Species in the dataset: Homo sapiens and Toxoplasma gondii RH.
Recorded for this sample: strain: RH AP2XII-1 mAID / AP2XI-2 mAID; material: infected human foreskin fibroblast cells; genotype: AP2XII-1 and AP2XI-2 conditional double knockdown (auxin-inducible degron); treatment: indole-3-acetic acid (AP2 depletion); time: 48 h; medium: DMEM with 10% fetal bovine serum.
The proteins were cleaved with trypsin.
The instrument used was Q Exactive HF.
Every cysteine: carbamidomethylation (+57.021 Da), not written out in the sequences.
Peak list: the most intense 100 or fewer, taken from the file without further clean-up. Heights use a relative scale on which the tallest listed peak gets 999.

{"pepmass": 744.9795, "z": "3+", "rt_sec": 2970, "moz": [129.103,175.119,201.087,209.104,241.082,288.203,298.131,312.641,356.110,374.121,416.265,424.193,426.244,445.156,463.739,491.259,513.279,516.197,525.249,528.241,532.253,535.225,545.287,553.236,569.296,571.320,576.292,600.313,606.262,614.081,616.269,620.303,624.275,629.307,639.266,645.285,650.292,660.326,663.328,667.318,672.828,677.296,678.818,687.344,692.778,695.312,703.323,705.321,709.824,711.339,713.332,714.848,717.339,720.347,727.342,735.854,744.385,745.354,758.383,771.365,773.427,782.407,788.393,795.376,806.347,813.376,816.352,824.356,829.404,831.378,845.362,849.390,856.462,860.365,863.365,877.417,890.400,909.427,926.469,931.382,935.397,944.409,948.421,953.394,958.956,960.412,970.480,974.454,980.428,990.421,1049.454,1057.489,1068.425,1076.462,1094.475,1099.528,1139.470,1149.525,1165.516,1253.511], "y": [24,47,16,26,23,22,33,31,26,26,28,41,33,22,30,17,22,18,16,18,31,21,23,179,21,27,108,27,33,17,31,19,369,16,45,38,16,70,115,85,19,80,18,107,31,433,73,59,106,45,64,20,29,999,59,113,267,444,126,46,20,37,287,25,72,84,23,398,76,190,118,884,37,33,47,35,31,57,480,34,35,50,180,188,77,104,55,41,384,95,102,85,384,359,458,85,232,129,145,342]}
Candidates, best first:
* HASQEAAEEDANMEGSCQIR, 99%
PTMs: only the fixed ones
Chemical formula: C86H137N29O37S2
Mass error: -0.2 ppm
Matched intensity: 60%
Backbone bonds with an ion: 17 of 19
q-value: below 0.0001
Protein: P21-carboxy-terminal region-binding protein (TGRH88_047800, A0A7J6K1H3)
Position in protein: 342-361
Species: Toxoplasma gondii
Order not fixed by the main ion series: H1-A2, S3-Q4
Identified fragments: 175.119 is y1, 288.203 is y2, 416.265 is y3, 576.292 is y4, 663.328 is y5, 720.347 is y6, 849.390 is y7, 980.428 is y8, 1094.475 is y9, 1165.516 is y10, 209.104 is b2, 424.193 is b4, 553.236 is b5, 624.275 is b6, 312.641 is b6++, 695.312 is b7, 824.356 is b8, 953.394 is b9, 1068.425 is b10, 1139.470 is b11, 1253.511 is b12, 692.778 is b13++, 703.323 is y6-NH3, 831.378 is y7-H2O, 1076.462 is y9-H2O, 535.225 is b5-H2O, 606.262 is b6-H2O, 677.296 is b7-H2O, 806.347 is b8-H2O, 667.318 is a7, 201.087 is int EA, 356.110 is int EED-H2O, 374.121 is int EED, 445.156 is int AEED